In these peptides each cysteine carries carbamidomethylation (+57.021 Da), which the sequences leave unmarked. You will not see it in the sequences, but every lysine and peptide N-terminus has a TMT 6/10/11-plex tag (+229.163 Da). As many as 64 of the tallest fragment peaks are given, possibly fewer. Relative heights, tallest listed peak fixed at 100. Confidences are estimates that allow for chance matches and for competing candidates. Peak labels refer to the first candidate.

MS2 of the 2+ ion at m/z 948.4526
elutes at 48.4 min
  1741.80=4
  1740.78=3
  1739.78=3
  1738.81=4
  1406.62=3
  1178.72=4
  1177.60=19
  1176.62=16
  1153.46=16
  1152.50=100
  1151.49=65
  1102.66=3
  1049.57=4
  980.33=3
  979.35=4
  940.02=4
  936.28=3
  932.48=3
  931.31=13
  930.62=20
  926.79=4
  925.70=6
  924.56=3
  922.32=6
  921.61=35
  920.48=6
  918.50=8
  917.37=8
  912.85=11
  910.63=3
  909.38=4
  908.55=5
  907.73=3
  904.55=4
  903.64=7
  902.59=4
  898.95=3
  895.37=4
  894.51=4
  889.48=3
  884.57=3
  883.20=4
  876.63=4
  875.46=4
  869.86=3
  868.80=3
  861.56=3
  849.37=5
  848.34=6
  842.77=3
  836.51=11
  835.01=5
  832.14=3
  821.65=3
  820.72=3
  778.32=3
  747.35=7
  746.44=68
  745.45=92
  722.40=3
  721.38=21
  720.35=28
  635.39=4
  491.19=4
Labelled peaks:
- b2, 491.19
- b5, 720.35
- y6, 745.45
- b7, 848.34
- y8, 917.37
- b8, 979.35
- b10, 1151.49
- y11, 1176.62
Plausible peptides:
1. CTGGDGAMGDPGSAGK: high, 90%
Molecular formula: C70[13C]8H128N20[15N]2O28S2
Calculated monoisotopic mass: 1894.8919 Da
Error: -0.7 ppm
Intensity explained: 31%
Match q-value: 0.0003
Species: Mus musculus
Residues whose order the peaks leave open: C1-T2, G3-D5, G6-A7, G9-D10, P11-K16

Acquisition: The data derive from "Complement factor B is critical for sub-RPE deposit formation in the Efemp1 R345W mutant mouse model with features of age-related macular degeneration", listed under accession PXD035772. Sample species: Mus musculus. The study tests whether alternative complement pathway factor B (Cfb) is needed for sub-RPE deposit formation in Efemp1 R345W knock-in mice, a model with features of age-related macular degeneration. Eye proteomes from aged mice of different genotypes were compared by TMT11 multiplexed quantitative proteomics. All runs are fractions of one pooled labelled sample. Enzymatic digestion was performed using trypsin. Recorded with CID fragmentation (instrument: Orbitrap Fusion Lumos). Expect fragment mass errors of up to 0.5 m/z.